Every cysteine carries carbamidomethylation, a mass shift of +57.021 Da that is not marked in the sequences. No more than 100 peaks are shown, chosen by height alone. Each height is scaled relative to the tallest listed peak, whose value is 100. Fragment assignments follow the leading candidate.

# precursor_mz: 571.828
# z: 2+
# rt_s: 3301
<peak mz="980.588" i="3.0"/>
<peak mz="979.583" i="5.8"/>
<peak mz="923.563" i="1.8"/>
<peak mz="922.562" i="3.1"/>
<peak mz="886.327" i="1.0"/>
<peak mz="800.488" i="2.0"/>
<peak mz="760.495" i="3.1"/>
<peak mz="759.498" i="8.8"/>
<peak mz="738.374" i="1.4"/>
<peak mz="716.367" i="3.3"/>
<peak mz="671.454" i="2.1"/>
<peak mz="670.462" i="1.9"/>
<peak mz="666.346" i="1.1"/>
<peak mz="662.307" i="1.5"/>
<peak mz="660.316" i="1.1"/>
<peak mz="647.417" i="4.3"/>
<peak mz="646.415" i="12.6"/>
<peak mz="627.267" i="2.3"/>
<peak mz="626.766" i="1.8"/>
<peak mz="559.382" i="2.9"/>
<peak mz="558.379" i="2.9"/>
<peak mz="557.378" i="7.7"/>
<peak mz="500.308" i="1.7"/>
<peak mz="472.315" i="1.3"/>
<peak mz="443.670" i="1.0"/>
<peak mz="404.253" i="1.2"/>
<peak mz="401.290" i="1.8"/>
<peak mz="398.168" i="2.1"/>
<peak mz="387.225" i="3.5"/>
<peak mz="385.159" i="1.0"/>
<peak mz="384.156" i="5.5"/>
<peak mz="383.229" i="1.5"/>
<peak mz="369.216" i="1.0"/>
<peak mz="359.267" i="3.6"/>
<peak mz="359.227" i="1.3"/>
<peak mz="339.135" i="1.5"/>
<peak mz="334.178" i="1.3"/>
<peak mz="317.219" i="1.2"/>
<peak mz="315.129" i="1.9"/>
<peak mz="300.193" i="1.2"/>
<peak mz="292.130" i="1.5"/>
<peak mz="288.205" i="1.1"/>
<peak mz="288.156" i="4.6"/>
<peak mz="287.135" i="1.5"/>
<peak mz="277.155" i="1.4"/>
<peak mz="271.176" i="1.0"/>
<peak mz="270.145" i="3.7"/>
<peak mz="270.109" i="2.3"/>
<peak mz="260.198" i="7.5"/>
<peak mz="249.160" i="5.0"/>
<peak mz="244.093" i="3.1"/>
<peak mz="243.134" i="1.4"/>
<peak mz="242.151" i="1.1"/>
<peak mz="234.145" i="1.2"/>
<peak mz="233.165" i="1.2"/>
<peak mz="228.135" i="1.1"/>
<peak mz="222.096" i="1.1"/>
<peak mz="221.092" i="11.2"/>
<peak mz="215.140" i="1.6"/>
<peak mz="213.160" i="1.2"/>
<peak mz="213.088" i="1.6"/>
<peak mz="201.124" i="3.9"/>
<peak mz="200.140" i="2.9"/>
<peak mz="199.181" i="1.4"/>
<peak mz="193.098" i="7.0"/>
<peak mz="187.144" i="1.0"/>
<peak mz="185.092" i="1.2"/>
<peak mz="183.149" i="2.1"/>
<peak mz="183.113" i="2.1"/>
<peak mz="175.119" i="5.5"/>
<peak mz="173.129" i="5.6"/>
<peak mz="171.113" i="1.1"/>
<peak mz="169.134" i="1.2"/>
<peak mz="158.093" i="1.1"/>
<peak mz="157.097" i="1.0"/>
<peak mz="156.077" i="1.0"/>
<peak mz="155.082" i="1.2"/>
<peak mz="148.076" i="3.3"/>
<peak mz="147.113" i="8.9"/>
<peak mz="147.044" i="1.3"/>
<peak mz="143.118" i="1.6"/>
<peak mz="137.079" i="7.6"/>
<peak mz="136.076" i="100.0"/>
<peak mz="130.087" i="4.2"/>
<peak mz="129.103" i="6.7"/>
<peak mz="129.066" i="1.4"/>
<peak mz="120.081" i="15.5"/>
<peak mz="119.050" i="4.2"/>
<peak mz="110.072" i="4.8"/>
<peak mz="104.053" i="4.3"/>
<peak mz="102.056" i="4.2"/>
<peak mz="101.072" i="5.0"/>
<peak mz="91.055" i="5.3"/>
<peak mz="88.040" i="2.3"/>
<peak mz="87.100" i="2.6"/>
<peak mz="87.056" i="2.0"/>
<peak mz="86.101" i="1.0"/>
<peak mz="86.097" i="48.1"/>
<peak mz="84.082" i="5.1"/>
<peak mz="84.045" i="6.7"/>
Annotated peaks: 147.113 y1 +K, 260.198 y2 +L, 359.267 y3 +V, 559.382 y5 +SL, 646.415 y6 +S, 759.498 y7 +L, 922.562 y8 +Y, 979.583 y9 +G, 221.092 b2 +YG, 384.156 b3 +Y, 129.103 y1-H2O, 130.087 y1-NH3, 193.098 a2, 173.129 int LS-CO, 183.113 int LS-H2O, 201.124 int LS, 213.160 int LV, 249.160 int YL-CO, 270.145 int LSS-H2O, 277.155 int YL, 288.156 int LSS, 300.193 int SLV, 334.178 int GYL, 387.225 int SSLV, 84.082 immonium K-NH3, 86.097 immonium L/I, 136.076 immonium Y, 87.100 immonium L/I 13C, 137.079 immonium Y 13C, 222.096 b2 13C, 385.159 b3 13C, 647.417 y6 13C, 760.495 y7 13C, 923.563 y8 13C, 980.588 y9 13C
Proposed sequence: YGYLSSLVLK 99%
Formula: C55H87N11O15; Calculated mass: 1141.6383 Da; Intensity explained: 67%; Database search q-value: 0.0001; Precursor neutral mass: 1141.641 Da

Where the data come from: Apparently 1 µg total protein injected on a Q Exactive with a 12 cm column at room temperature; acetic acid may have been used in extraction. Proteins were cut into peptides with trypsin. Fragmentation = HCD.